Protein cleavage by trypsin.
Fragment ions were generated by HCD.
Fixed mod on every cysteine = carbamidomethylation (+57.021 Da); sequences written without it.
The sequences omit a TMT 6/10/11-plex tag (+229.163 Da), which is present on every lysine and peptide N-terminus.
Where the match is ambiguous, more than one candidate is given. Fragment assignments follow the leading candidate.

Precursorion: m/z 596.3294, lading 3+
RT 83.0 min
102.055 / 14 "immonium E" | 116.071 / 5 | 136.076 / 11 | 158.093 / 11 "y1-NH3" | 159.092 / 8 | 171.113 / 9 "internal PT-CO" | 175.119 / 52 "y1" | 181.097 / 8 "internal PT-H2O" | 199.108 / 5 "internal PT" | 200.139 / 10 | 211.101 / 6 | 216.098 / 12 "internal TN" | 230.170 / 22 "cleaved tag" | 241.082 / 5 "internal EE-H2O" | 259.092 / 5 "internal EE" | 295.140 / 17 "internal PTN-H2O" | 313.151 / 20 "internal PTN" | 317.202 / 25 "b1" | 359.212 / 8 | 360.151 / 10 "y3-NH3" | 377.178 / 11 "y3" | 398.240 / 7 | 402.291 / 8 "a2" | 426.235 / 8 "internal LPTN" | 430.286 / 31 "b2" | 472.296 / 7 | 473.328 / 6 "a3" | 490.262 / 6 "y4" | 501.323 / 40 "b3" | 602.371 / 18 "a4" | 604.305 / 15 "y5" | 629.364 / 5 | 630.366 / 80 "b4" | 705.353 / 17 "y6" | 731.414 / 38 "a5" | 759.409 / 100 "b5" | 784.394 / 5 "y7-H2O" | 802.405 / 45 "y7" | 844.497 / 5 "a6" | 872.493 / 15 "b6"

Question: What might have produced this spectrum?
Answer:
1. SLAEELLPTNISDR (very strong, 99%)

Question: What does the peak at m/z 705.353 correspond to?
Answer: m/z: 705.353 | Ion: y6 | Description: the last 6 residues (TNISDR), charge 1+

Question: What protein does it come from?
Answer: Sister chromatid cohesion protein DCC1 (Dmel\CG11788, Q4V3Z5), residues 359 to 372.